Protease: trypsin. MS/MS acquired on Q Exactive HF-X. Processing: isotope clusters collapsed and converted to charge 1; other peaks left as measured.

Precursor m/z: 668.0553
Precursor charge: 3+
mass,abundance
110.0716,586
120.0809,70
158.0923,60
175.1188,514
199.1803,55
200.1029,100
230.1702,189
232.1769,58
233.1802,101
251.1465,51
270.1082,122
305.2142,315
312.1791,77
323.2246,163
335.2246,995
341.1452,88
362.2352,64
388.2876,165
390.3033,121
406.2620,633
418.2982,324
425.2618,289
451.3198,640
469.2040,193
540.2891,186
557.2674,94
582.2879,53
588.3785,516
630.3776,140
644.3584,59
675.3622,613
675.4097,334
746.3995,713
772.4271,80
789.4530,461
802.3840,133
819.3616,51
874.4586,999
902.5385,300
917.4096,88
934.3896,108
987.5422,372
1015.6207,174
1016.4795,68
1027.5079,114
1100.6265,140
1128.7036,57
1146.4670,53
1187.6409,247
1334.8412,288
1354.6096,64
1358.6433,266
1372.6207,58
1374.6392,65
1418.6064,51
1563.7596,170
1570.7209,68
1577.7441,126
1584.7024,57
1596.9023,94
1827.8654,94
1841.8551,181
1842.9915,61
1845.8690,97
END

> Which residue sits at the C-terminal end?
That is lysine (K).

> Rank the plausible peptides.
* [TMTpro]-TPGDAQILINSHK[TMTpro] - secure, 99%

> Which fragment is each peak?
110.07  immonium H
200.10  internal AQ
270.11  internal PGD
305.21  tag ion
341.15  internal PGDA
406.26  b1
451.32  y1
469.20  internal PGDAQ
582.29  internal PGDAQI
588.38  y2
675.36  b4
675.41  y3
746.40  b5
772.43  y4-NH3
789.45  y4
874.46  b6
902.54  y5
987.54  b7
1015.62  y6
1100.63  b8
1128.70  y7
1596.90  y12

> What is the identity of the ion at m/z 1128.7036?
m/z 1128.7036: y7, the last 7 residues (ILINSHK), charge 1+.

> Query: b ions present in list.
b1, b4, b5, b6, b7 and b8.